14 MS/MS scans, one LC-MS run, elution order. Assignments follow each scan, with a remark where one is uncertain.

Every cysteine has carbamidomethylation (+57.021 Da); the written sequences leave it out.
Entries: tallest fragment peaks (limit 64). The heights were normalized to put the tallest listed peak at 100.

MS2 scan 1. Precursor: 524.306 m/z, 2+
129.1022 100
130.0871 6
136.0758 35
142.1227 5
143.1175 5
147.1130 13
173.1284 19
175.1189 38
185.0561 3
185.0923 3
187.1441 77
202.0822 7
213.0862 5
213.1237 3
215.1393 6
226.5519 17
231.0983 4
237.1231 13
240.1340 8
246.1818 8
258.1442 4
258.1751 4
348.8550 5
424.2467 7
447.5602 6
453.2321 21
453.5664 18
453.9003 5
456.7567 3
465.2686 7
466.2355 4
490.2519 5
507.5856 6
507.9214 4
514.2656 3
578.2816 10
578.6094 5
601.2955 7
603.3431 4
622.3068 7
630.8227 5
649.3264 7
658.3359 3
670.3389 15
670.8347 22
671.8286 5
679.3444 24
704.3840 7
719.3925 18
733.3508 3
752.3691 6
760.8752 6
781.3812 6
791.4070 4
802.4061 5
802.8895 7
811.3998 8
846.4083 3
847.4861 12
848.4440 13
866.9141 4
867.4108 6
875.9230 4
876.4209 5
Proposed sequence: SLKSEVTGVK
P(correct): 65%
Alternatives: anything else (confidence 35%)
What each peak is:
147.1130: y(1)
246.1818: y(2)
719.3925: y(7)
847.4861: y(8)
424.2467: y(8)²⁺
129.1022: y(1)-H2O
130.0871: y(1)-NH3
173.1284: a(2)

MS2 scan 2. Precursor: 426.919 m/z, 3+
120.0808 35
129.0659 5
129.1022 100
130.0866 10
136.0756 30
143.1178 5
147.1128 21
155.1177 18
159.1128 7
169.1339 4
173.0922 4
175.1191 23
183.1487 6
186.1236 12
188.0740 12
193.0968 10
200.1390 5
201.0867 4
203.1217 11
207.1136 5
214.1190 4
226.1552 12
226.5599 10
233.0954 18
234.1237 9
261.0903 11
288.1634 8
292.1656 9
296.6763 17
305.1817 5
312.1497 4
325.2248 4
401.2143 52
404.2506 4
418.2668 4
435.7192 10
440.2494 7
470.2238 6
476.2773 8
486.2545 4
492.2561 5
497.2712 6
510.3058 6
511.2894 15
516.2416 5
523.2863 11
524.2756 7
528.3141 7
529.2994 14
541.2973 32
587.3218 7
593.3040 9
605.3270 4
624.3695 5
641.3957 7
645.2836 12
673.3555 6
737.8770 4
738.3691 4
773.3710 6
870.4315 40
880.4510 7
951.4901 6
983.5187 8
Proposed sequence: KPVDTPLQT[Dehydrated]GLK
P(correct): 60%
Alternatives: anything else (confidence 40%)
What each peak is:
147.1128: y(1)
159.1128: y(3)²⁺
528.3141: y(5)
641.3957: y(6)
226.1552: b(2)
325.2248: b(3)
440.2494: b(4)
541.2973: b(5)
129.1022: y(1)-H2O
130.0866: y(1)-NH3
510.3058: y(5)-H2O
511.2894: y(5)-NH3
624.3695: y(6)-NH3
523.2863: b(5)-H2O
524.2756: b(5)-NH3

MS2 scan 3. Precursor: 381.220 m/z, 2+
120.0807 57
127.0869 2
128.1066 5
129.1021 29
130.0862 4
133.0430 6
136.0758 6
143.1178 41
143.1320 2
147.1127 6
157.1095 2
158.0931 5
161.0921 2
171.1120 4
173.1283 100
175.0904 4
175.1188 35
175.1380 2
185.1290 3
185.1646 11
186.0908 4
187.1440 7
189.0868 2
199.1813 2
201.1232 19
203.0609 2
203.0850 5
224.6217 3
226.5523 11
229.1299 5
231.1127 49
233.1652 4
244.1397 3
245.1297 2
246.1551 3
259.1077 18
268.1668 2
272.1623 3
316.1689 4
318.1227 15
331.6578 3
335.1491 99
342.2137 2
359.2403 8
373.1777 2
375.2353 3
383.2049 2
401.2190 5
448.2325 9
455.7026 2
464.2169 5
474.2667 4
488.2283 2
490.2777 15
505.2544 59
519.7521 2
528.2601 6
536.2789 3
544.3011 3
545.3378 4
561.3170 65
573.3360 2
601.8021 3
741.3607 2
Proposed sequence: SIAMIAR
P(correct): 98%
What each peak is:
175.1188: y(1)
246.1551: y(2)
359.2403: y(3)
490.2777: y(4)
561.3170: y(5)
201.1232: b(2)
272.1623: b(3)
157.1095: y(1)-H2O
158.0931: y(1)-NH3
229.1299: y(2)-NH3
342.2137: y(3)-NH3
173.1283: a(2)
316.1689: internal IAM

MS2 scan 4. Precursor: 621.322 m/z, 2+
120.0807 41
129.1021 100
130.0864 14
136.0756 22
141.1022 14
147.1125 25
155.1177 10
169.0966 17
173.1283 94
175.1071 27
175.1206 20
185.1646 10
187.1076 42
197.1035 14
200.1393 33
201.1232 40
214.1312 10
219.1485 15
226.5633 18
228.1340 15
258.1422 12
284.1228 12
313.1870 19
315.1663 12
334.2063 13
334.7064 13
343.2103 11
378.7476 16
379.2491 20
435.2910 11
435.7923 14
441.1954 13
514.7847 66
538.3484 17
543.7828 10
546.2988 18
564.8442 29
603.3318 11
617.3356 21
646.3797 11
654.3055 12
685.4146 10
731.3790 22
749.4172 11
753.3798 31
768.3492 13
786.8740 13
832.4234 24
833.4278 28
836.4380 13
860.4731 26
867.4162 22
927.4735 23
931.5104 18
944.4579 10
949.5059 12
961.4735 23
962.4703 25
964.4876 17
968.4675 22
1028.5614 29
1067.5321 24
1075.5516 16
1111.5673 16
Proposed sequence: SINPSKPDEVVG
P(correct): 45%
Alternatives: anything else (confidence 55%)
What each peak is:
175.1071: y(2)
927.4735: y(9)
201.1232: b(2)
315.1663: b(3)
968.4675: b(9)
1067.5321: b(10)
173.1283: a(2)

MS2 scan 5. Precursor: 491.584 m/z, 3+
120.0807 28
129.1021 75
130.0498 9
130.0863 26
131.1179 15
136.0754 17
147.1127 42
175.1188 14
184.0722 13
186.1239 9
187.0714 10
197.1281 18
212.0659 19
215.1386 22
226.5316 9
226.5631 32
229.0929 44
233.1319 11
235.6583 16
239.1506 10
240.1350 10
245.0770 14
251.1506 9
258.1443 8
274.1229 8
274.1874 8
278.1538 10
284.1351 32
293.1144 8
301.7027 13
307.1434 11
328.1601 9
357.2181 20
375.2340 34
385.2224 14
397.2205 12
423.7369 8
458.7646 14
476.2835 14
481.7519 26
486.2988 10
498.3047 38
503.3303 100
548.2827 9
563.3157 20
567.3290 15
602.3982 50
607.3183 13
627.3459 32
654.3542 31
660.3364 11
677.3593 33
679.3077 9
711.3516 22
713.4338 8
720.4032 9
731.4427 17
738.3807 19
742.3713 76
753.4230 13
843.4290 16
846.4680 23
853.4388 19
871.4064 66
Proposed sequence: EKYEFVNSTTVR
P(correct): 98%
What each peak is:
175.1188: y(1)
274.1874: y(2)
375.2340: y(3)
476.2835: y(4)
563.3157: y(5)
677.3593: y(6)
258.1443: b(2)
660.3364: y(6)-NH3
240.1350: b(2)-H2O
679.3077: b(5)-H2O
120.0807: imm. F
136.0754: imm. Y

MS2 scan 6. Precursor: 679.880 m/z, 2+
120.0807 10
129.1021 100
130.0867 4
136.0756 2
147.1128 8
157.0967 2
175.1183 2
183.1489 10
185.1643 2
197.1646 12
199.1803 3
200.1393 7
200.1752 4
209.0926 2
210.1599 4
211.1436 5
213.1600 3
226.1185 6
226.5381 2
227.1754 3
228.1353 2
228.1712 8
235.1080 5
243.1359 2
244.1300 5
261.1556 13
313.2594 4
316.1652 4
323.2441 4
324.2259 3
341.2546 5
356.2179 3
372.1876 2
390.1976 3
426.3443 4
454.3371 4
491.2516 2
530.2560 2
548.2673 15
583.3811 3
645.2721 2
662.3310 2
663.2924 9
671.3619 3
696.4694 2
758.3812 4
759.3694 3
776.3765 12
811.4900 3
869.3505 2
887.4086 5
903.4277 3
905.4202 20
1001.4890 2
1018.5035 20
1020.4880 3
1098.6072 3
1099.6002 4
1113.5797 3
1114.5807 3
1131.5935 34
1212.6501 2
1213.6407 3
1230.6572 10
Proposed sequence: KVLLELDGTENK
P(correct): 99%
What each peak is:
147.1128: y(1)
261.1556: y(2)
390.1976: y(3)
491.2516: y(4)
548.2673: y(5)
663.2924: y(6)
776.3765: y(7)
905.4202: y(8)
1018.5035: y(9)
1131.5935: y(10)
1230.6572: y(11)
228.1712: b(2)
341.2546: b(3)
454.3371: b(4)
583.3811: b(5)
696.4694: b(6)
811.4900: b(7)
1098.6072: b(10)
1212.6501: b(11)
129.1021: y(1)-H2O
130.0867: y(1)-NH3
244.1300: y(2)-NH3
372.1876: y(3)-H2O
530.2560: y(5)-H2O
887.4086: y(8)-H2O
1001.4890: y(9)-NH3
1113.5797: y(10)-H2O
1213.6407: y(11)-NH3
210.1599: b(2)-H2O
211.1436: b(2)-NH3
323.2441: b(3)-H2O
324.2259: b(3)-NH3
200.1752: a(2)
313.2594: a(3)
426.3443: a(4)
671.3619: prec-NH3²⁺
185.1643: internal VL-CO
199.1803: internal LL-CO
213.1600: internal VL
227.1754: internal LL
243.1359: internal LE
356.2179: internal LLE
1114.5807: y(10)-H2O iso1

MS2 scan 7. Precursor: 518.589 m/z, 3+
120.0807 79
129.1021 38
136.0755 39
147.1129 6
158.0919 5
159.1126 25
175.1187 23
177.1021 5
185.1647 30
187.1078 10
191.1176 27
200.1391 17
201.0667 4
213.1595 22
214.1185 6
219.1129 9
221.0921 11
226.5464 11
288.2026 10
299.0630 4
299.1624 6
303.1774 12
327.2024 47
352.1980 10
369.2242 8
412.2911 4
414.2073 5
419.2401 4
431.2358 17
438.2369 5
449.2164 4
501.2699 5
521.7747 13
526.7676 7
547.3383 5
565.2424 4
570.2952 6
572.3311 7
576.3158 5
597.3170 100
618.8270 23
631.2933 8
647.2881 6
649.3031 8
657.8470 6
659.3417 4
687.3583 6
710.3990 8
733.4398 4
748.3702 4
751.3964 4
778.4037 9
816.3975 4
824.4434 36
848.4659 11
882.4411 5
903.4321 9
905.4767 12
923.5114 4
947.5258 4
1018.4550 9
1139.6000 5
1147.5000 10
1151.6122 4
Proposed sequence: EKNMVGFVW[Dioxidation]QGAR
P(correct): 40%
Alternatives: anything else (confidence 60%)
What each peak is:
175.1187: y(1)
303.1774: y(3)
431.2358: y(4)
649.3031: y(5)
748.3702: y(6)
158.0919: y(1)-NH3
414.2073: y(4)-NH3
120.0807: imm. F

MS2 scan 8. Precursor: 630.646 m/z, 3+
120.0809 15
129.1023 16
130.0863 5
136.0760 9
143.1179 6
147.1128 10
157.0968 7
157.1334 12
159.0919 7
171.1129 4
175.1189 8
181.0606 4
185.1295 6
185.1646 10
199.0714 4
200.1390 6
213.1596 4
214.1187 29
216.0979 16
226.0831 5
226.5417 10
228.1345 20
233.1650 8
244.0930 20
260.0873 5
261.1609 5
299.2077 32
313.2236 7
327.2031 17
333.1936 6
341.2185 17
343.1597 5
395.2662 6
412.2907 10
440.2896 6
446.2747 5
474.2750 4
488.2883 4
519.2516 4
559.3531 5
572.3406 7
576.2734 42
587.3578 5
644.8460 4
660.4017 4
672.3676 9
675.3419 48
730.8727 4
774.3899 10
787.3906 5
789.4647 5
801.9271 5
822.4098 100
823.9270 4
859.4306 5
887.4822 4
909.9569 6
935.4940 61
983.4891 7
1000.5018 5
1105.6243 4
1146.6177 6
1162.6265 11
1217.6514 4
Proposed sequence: NEVSGDAADEIKNLTWK
P(correct): 90%
What each peak is:
147.1128: y(1)
333.1936: y(2)
789.4647: y(6)
1146.6177: y(9)
1217.6514: y(10)
644.8460: y(11)²⁺
730.8727: y(13)²⁺
774.3899: y(14)²⁺
823.9270: y(15)²⁺
244.0930: b(2)
343.1597: b(3)
129.1023: y(1)-H2O
130.0863: y(1)-NH3
226.0831: b(2)-H2O
216.0979: a(2)
159.0919: imm. W

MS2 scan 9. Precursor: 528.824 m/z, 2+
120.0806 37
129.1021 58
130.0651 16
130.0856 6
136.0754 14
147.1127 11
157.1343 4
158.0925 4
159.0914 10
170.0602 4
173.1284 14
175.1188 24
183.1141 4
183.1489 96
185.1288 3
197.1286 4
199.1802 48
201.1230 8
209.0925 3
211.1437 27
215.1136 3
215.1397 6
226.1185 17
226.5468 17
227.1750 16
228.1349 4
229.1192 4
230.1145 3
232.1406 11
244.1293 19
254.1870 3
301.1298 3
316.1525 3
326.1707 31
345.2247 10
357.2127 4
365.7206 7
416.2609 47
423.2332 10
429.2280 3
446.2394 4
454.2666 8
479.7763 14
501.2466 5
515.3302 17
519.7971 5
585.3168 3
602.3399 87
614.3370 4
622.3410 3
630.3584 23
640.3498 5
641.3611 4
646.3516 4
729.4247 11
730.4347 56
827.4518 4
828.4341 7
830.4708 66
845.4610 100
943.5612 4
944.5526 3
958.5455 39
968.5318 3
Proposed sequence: LITVDLLNR
P(correct): 99%
What each peak is:
175.1188: y(1)
515.3302: y(4)
630.3584: y(5)
729.4247: y(6)
830.4708: y(7)
943.5612: y(8)
227.1750: b(2)
158.0925: y(1)-NH3
199.1802: a(2)

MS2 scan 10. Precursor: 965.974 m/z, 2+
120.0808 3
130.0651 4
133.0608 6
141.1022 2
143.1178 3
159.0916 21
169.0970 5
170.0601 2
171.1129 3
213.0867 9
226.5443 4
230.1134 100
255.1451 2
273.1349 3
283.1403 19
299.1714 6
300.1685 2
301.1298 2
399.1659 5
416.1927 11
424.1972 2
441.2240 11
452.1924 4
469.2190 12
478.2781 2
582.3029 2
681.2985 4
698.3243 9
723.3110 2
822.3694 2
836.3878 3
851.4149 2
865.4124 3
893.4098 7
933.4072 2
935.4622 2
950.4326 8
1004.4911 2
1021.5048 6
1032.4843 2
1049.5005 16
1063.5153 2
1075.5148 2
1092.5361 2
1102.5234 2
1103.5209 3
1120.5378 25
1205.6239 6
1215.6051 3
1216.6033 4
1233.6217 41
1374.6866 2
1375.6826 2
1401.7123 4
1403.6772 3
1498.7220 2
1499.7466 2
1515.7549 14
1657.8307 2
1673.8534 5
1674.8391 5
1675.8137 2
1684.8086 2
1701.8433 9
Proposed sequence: GLQVNDEHGVALPANWPN
P(correct): 99%
What each peak is:
133.0608: y(1)
230.1134: y(2)
416.1927: y(3)
698.3243: y(6)
171.1129: b(2)
299.1714: b(3)
893.4098: b(8)
950.4326: b(9)
1049.5005: b(10)
1120.5378: b(11)
1233.6217: b(12)
1401.7123: b(14)
1515.7549: b(15)
1701.8433: b(16)
851.4149: b(16)²⁺
213.0867: y(2)-NH3
399.1659: y(3)-NH3
681.2985: y(6)-NH3
865.4124: y(8)-NH3
1021.5048: y(10)-NH3
933.4072: b(9)-NH3
1102.5234: b(11)-H2O
1103.5209: b(11)-NH3
1215.6051: b(12)-H2O
1216.6033: b(12)-NH3
1498.7220: b(15)-NH3
1684.8086: b(16)-NH3
143.1178: a(2)
1092.5361: a(11)
1205.6239: a(12)
141.1022: internal PA-CO
169.0970: internal PA
273.1349: internal NW-CO
283.1403: internal PAN
301.1298: internal NW
469.2190: internal PANW
159.0916: imm. W

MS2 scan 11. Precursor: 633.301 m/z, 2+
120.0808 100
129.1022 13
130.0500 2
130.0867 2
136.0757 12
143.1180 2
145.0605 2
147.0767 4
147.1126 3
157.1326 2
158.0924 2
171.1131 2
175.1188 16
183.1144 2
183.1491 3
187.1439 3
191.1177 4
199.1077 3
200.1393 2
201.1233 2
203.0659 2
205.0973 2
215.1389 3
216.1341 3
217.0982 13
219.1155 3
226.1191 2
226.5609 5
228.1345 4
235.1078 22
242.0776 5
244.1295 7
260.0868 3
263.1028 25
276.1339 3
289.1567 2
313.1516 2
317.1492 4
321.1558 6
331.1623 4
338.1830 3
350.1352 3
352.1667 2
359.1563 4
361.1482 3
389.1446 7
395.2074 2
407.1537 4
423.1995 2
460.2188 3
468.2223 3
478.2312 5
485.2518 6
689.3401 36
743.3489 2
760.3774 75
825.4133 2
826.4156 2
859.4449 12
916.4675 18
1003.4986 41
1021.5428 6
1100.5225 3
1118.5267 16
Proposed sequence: FDSGVAGFFYR
P(correct): 99%
What each peak is:
175.1188: y(1)
338.1830: y(2)
485.2518: y(3)
689.3401: y(5)
760.3774: y(6)
859.4449: y(7)
916.4675: y(8)
1003.4986: y(9)
1118.5267: y(10)
263.1028: b(2)
350.1352: b(3)
407.1537: b(4)
158.0924: y(1)-NH3
321.1558: y(2)-NH3
468.2223: y(3)-NH3
743.3489: y(6)-NH3
1100.5225: y(10)-H2O
389.1446: b(4)-H2O
235.1078: a(2)
143.1180: internal VA-CO
145.0605: internal SG
171.1131: internal VA
203.0659: internal DS
205.0973: internal GF
226.1191: internal SGV-H2O
228.1345: internal GVA
242.0776: internal DSG-H2O
244.1295: internal SGV
260.0868: internal DSG
276.1339: internal AGF
352.1667: internal GFF
359.1563: internal DSGV
423.1995: internal AGFF
120.0808: imm. F
136.0757: imm. Y

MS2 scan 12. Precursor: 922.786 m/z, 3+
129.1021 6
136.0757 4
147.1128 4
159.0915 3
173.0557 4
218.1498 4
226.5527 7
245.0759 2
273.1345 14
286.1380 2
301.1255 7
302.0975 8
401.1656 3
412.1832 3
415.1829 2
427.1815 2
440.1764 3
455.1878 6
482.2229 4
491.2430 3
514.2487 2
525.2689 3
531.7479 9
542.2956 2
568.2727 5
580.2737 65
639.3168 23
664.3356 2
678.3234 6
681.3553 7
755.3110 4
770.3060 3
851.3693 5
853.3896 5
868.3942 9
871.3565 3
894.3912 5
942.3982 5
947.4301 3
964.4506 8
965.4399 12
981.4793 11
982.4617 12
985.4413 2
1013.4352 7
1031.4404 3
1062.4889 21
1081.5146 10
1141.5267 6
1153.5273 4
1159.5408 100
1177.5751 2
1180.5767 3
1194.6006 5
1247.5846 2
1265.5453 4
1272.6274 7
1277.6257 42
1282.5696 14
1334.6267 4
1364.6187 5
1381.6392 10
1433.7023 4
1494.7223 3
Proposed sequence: NWPNNELIGDEVIIPPATDCQTAAK
P(correct): 99%
What each peak is:
147.1128: y(1)
218.1498: y(2)
678.3234: y(6)
894.3912: y(8)
965.4399: y(9)
1062.4889: y(10)
531.7479: y(10)²⁺
1159.5408: y(11)
580.2737: y(11)²⁺
1272.6274: y(12)
755.3110: b(6)
868.3942: b(7)
981.4793: b(8)
1153.5273: b(10)
1282.5696: b(11)
1381.6392: b(12)
1494.7223: b(13)
129.1021: y(1)-H2O
947.4301: y(9)-H2O
1141.5267: y(11)-H2O
851.3693: b(7)-NH3
964.4506: b(8)-NH3
1265.5453: b(11)-NH3
1364.6187: b(12)-NH3
273.1345: a(2)
173.0557: internal GD
245.0759: internal DE
286.1380: internal IGD
302.0975: internal GDE
401.1656: internal GDEV
415.1829: internal IGDE
455.1878: internal PNNE
482.2229: internal PPATD
568.2727: internal PNNEL
681.3553: internal PNNELI
159.0915: imm. W

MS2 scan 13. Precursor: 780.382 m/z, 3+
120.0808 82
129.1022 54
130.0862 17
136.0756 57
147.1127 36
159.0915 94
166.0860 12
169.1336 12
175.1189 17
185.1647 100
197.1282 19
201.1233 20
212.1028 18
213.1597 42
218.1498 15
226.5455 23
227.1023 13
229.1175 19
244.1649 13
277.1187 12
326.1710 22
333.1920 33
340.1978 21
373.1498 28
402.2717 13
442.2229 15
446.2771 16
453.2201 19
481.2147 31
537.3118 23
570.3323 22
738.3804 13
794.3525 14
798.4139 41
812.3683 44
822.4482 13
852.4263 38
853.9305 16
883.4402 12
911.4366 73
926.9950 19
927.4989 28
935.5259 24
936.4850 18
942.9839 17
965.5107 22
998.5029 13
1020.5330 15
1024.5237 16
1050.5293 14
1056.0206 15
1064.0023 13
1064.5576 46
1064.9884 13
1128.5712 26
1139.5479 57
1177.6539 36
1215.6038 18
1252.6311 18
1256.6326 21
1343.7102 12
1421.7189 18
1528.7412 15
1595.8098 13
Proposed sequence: IVTGGNDNFDELEEEFKALAK
P(correct): 90%
What each peak is:
147.1127: y(1)
218.1498: y(2)
402.2717: y(4)
935.5259: y(8)
1064.5576: y(9)
1177.6539: y(10)
1421.7189: y(12)
1064.0023: y(19)²⁺
213.1597: b(2)
129.1022: y(1)-H2O
130.0862: y(1)-NH3
201.1233: y(2)-NH3
185.1647: a(2)
120.0808: imm. F

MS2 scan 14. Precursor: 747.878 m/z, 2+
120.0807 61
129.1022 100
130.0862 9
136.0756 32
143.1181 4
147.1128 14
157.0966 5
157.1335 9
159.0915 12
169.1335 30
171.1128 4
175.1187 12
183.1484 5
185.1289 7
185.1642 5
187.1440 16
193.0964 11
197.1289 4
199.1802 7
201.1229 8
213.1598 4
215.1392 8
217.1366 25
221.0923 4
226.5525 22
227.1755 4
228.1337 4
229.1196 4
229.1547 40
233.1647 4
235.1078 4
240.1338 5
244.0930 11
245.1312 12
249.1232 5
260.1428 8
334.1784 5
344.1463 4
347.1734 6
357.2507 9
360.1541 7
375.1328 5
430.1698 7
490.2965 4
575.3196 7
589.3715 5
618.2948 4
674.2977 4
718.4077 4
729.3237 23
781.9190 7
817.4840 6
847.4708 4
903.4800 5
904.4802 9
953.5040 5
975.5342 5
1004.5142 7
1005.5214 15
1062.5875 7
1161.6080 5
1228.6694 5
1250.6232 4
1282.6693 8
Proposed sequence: LMDQWFVSMKPL
P(correct): 75%
Alternatives: anything else (confidence 25%)
What each peak is:
229.1547: y(2)
357.2507: y(3)
575.3196: y(5)
1250.6232: y(10)
245.1312: b(2)
360.1541: b(3)
674.2977: b(5)
217.1366: a(2)
334.1784: internal FVS
347.1734: internal SMK
375.1328: internal MDQ
430.1698: internal DQW
120.0807: imm. F
159.0915: imm. W

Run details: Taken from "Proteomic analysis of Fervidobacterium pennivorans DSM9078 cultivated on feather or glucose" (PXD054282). The origin of the sample is Fervidobacterium pennivorans DSM 9078. The sample: strain: DSM 9078; genome: CP003260. Proteins were proteolysed with trypsin. MS instrument: Orbitrap Exploris 480.